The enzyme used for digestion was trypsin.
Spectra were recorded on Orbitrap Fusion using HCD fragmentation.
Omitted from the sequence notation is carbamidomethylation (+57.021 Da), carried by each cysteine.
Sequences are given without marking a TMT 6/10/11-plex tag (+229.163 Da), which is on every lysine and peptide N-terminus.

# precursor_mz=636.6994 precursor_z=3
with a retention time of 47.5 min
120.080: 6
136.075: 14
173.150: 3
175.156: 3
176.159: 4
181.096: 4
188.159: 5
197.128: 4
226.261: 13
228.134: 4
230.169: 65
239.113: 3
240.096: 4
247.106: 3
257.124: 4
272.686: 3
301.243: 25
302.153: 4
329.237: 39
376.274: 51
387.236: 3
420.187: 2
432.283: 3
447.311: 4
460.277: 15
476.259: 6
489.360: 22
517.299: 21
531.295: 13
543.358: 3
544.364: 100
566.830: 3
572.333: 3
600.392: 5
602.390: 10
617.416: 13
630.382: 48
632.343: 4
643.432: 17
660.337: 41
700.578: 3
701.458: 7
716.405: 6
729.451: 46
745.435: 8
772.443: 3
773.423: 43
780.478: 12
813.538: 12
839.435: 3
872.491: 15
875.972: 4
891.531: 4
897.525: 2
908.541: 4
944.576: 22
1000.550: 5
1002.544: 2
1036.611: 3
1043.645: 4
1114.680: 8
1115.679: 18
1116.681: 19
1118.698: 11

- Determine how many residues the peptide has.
  It contains 12 residues.

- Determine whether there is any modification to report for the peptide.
  None.

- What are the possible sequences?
  * VSDELVQQYQIK - high, 99%

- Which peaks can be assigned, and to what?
  136.08 Imm-Y, 230.17 intact tag, 301.24 a1, 329.24 b1, 376.27 y1, 420.19 int. QQY, 489.36 y2, 531.30 b3, 600.39 y3-NH3, 617.42 y3, 632.34 a4, 660.34 b4, 773.42 b5, 780.48 y4, 872.49 b6, 908.54 y5, 1000.55 b7